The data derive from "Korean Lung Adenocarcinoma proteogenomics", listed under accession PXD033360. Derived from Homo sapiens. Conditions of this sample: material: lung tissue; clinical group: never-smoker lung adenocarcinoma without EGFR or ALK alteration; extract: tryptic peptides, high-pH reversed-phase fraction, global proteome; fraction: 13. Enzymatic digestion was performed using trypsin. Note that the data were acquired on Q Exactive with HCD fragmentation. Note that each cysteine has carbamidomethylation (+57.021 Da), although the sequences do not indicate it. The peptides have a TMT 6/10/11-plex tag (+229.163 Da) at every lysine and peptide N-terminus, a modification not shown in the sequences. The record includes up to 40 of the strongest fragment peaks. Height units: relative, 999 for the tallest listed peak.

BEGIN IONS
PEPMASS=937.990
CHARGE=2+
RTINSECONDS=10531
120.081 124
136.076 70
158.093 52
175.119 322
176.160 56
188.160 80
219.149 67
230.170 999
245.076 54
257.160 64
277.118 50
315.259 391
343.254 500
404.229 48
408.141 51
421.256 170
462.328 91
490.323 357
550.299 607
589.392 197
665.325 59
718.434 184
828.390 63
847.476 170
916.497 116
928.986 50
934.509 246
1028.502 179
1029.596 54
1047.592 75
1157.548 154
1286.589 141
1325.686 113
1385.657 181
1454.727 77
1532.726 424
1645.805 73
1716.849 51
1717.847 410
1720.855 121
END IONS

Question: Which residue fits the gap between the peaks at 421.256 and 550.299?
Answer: Spacing 129.043 -> glutamate (E), residue mass 129.043.

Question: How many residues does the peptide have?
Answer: 13 residues in total.

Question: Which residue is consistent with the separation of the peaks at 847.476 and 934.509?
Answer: That is a gap of 87.033, so it matches serine (S) (residue mass 87.032).

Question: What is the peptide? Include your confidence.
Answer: IFVEESIYDEFVR
Probability: 99%
Lower-ranked matches: n/a

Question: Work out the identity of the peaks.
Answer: 175.119 y1 | 421.256 y3 | 550.299 y4 | 665.325 y5 | 828.390 y6 | 1028.502 y8 | 1157.548 y9 | 1286.589 y10 | 1385.657 y11 | 1532.726 y12 | 343.254 b1 | 490.323 b2 | 589.392 b3 | 718.434 b4 | 847.476 b5 | 934.509 b6 | 1047.592 b7 | 1325.686 b9 | 1454.727 b10 | 158.093 y1-NH3 | 257.160 y2-NH3 | 404.229 y3-NH3 | 916.497 b6-H2O | 315.259 a1 | 462.328 a2 | 928.986 prec-H2O++ | 245.076 int DE | 277.118 int EF | 408.141 int YDE | 120.081 imm(F) | 136.076 imm(Y) | 230.170 intact tag

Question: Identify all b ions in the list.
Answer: b1, b2, b3, b4, b5, b6, b7, b9 and b10.

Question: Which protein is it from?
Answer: Aldehyde dehydrogenase 1A1 (ALDH1A1, P00352), residues 309 to 321.

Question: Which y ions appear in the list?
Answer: y1, y3, y4, y5, y6, y8, y9, y10, y11 and y12.